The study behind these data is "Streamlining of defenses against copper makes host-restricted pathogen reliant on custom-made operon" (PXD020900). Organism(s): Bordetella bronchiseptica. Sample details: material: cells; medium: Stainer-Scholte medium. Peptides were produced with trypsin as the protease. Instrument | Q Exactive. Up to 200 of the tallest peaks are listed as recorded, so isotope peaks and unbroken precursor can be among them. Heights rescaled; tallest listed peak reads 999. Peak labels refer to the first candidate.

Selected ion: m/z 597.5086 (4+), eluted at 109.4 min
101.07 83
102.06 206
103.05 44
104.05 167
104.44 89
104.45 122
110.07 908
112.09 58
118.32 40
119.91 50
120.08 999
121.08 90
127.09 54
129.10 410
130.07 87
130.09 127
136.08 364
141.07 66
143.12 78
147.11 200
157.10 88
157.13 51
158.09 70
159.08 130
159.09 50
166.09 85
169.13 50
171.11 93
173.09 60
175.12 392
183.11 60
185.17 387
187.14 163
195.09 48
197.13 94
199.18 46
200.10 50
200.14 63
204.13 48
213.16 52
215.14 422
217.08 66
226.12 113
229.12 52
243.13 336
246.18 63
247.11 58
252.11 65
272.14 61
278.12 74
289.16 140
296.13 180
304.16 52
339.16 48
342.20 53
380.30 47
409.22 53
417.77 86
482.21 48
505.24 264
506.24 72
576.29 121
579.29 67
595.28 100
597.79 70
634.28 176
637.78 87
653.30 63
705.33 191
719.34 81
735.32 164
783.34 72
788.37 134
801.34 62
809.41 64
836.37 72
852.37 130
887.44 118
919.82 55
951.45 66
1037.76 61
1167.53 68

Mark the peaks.
102.06 [E immonium]; 104.05 [M immonium]; 110.07 [H immonium]; 112.09 [R-17 immonium]; 120.08 [F immonium]; 121.08 [F immonium isotope]; 136.08 [Y immonium]; 141.07 [b2-18]; 158.09 [y1-17]; 159.08 [b2]; 159.09 [W immonium]; 175.12 [y1]; 195.09 [internal-GH]; 217.08 [internal-ES]; 272.14 [y2-17]; 278.12 [b3-18]; 289.16 [y2]; 296.13 [b3]; 482.21 [b4]; 505.24 [y4]; 506.24 [y4 isotope]; 634.28 [y5]; 735.32 [y6]; 836.37 [y7]

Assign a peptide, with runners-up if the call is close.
{"TGHWDNYRENMFTTESENR": "99%"}